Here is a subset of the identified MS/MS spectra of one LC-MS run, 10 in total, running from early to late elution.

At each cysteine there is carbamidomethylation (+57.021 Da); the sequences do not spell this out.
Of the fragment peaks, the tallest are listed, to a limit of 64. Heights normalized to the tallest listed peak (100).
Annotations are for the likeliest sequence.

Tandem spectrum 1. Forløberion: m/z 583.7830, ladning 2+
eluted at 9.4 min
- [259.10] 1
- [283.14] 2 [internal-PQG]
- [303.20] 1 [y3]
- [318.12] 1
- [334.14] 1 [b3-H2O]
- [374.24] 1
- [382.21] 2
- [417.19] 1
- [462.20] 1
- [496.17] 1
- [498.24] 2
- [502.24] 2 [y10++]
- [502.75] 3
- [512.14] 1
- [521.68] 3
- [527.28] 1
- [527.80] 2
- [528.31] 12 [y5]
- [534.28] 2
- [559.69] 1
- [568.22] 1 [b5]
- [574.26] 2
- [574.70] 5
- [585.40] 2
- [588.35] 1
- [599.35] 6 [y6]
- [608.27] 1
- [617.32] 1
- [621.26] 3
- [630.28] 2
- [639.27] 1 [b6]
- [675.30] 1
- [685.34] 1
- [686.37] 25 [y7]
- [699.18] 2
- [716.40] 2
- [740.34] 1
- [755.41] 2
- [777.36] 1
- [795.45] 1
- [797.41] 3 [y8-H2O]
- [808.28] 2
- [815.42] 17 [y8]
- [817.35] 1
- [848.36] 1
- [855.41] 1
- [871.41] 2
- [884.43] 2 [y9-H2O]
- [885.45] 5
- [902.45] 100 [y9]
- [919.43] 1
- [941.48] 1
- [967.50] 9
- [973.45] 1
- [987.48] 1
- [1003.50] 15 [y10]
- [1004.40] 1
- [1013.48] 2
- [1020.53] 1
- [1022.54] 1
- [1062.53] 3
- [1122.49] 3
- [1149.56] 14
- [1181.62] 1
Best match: YTSESAPQGVK
Assignment confidence: 99%
Runners-up: none

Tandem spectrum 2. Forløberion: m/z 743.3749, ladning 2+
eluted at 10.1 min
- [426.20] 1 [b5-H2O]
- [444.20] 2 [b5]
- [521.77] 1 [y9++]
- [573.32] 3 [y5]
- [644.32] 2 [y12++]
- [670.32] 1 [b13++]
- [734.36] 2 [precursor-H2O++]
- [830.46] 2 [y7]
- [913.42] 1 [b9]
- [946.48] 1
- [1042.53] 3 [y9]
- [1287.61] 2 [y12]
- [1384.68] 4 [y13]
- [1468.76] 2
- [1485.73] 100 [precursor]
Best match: TPSSAPDEKPSIEK
Assignment confidence: 90%
Runners-up: none

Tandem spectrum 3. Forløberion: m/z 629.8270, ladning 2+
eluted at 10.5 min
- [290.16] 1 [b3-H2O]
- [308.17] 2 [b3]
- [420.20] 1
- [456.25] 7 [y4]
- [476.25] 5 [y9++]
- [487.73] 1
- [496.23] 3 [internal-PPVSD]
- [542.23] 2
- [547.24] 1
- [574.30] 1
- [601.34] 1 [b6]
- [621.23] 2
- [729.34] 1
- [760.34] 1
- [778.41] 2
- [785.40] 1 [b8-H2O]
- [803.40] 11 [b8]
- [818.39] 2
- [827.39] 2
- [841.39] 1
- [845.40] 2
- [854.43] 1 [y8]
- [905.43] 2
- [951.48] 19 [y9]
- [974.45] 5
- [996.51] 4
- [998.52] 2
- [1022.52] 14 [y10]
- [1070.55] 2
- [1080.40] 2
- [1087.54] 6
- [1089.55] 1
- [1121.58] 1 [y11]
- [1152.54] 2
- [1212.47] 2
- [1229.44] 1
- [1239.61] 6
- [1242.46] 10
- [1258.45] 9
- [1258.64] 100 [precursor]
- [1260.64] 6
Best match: HVAPPVSDPPSR
Assignment confidence: 99%
Runners-up: none

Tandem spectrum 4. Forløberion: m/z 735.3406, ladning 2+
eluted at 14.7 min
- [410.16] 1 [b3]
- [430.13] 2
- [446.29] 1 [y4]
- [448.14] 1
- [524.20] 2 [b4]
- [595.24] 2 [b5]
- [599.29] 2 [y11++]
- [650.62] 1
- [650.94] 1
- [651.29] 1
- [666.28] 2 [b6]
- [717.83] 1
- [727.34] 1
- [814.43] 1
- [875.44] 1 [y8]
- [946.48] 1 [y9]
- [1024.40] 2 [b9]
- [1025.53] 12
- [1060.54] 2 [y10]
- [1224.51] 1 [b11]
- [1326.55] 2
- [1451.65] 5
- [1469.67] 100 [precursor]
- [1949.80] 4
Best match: [+42.0106]-TEHNAAQDDLSVK
Assignment confidence: 90%
Runners-up: none

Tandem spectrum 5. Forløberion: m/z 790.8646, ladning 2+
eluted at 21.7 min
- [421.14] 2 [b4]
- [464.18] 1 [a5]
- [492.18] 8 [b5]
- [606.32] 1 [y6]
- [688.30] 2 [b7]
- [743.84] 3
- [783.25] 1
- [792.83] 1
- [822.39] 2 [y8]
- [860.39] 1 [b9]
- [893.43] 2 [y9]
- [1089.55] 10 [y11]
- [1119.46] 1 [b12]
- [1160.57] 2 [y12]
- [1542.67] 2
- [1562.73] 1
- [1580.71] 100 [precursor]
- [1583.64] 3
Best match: [-17.0265]-QHDGAPVATDGSPFAK
Assignment confidence: 90%
Runners-up: none

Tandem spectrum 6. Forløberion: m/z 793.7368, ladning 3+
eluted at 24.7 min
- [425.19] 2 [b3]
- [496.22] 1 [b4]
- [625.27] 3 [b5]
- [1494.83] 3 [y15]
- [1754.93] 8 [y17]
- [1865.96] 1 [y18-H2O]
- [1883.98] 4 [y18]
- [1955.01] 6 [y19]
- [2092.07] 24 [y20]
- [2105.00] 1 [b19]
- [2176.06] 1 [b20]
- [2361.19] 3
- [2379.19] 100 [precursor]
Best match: TWHAEPYPAISPTRPELSAAGK
Assignment confidence: 90%
Runners-up: none

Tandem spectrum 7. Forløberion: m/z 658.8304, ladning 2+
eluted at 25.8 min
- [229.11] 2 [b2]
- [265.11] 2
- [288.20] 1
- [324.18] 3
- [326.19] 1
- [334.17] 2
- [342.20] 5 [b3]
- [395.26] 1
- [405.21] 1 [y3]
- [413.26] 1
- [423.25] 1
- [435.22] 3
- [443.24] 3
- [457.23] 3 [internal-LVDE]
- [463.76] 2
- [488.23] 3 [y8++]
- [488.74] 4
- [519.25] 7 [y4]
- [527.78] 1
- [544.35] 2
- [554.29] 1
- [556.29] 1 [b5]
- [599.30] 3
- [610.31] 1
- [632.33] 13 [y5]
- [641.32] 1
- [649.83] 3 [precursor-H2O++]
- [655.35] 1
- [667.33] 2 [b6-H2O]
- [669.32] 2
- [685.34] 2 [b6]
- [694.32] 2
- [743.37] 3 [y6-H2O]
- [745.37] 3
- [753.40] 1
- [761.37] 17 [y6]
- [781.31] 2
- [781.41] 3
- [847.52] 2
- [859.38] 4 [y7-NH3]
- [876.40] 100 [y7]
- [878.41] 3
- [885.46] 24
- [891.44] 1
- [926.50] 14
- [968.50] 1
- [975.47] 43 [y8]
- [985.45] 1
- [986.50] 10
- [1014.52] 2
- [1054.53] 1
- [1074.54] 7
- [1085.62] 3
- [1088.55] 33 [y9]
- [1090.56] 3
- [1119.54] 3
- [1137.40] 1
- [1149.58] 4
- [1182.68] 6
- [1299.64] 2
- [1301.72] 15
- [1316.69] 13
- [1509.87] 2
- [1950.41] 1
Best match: EVLVDEINETR
Assignment confidence: 99%
Runners-up: none

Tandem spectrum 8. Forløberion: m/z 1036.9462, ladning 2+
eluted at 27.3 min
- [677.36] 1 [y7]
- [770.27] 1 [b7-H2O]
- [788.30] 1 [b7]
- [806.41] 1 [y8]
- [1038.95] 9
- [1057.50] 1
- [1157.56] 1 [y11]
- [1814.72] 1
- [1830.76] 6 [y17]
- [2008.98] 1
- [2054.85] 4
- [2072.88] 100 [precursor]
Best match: IEEGDDEQTSYEAAMGSIK
Assignment confidence: 90%
Runners-up: none

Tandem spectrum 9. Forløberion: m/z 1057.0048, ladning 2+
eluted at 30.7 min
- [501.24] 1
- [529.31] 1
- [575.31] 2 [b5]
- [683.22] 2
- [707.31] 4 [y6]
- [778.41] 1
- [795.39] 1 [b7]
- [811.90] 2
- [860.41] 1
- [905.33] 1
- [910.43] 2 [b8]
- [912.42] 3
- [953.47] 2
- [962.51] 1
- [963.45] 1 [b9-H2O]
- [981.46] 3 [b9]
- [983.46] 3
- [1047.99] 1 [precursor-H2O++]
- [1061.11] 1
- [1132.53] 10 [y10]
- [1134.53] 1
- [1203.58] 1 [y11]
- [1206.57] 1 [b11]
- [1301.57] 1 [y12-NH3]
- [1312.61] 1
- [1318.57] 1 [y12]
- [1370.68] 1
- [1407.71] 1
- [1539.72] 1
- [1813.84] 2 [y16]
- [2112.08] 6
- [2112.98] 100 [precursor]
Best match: LSVFQGYDAPQTVSQEGMR
Assignment confidence: 90%
Runners-up: none

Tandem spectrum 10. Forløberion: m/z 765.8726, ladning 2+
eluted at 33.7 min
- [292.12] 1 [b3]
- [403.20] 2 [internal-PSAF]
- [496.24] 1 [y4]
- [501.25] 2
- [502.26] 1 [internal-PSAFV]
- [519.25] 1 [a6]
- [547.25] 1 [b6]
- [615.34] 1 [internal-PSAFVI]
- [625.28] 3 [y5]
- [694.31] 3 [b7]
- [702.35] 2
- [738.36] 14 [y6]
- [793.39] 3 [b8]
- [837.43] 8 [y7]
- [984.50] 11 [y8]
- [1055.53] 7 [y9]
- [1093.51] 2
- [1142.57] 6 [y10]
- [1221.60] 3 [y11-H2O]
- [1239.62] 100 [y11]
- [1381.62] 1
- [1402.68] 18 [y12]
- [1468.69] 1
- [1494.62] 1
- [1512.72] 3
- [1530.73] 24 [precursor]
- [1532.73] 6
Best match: AGYPSAFVIESDFK
Assignment confidence: 99%
Runners-up: none

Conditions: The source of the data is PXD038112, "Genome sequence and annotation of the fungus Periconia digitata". Sample organism: Periconia digitata. enzyme=trypsin. The peptides were measured on timsTOF Pro.